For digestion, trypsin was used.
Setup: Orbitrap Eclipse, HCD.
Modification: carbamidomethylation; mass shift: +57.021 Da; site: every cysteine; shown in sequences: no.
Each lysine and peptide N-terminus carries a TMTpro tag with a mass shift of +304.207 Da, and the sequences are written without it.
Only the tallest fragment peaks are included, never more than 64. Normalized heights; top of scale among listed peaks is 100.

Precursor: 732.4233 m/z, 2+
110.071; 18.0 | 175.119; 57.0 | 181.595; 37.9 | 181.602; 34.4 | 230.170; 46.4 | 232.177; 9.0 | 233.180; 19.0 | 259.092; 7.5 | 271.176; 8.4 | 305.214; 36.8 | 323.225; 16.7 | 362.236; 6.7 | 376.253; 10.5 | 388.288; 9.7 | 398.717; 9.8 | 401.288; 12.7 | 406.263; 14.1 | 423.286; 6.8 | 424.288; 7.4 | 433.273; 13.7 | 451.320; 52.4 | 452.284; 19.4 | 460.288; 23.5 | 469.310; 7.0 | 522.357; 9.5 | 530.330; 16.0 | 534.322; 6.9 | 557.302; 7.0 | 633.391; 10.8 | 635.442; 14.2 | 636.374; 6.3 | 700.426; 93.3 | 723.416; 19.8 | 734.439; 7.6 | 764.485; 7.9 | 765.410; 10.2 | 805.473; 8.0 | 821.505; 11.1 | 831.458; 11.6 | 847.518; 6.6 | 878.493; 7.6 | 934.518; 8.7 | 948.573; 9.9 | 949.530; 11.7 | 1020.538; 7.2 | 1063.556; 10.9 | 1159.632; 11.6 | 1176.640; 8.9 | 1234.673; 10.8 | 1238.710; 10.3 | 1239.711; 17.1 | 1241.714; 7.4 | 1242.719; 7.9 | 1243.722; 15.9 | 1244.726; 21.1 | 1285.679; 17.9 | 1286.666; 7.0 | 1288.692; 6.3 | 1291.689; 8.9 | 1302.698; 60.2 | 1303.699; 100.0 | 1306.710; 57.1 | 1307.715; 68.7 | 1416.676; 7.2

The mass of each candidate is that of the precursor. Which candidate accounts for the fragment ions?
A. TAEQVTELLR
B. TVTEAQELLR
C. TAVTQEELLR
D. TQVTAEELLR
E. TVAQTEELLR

Choose D, TQVTAEELLR.

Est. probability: 99%
Peak identities: y1 = 175.119; cleaved tag = 305.214; precursor-H2O++ = 723.416; y4 = 530.330; b1 = 406.263; y3 = 401.288; y7 = 831.458; b7 = 1063.556; b3 = 633.391; b8 = 1176.640; b6 = 934.518; y2-NH3 = 271.176; b5 = 805.473; b4 = 734.439; b2 = 534.322